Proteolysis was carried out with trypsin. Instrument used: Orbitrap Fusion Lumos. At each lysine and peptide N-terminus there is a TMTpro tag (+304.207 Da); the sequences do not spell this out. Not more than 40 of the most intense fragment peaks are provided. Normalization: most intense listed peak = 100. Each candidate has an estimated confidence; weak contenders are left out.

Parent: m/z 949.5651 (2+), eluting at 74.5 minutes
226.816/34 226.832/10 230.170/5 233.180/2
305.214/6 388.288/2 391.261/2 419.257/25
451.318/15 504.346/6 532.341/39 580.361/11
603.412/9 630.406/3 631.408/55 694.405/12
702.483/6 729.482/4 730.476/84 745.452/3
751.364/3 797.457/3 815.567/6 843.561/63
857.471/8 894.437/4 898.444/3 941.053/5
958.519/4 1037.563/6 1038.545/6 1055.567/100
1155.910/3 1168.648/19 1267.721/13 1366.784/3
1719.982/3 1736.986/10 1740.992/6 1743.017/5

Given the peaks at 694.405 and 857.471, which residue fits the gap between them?
The interval measures 163.066 and matches tyrosine (Y), residue mass 163.063.

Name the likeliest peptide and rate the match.
1. NLVVIPTYNEK	0.99

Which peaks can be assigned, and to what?
mz,ion
305.214,whole tag
391.261,a1
419.257,b1
451.318,y1
504.346,a2
532.341,b2
580.361,y2
603.412,a3
631.408,b3
694.405,y3
702.483,a4
730.476,b4
815.567,a5
843.561,b5
857.471,y4
941.053,precursor-17^2+
958.519,y5
1037.563,y6-18
1038.545,y6-17
1055.567,y6
1168.648,y7
1267.721,y8
1366.784,y9

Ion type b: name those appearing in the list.
b1, b2, b3, b4 and b5.

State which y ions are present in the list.
y1, y2, y3, y4, y5, y6, y7, y8 and y9.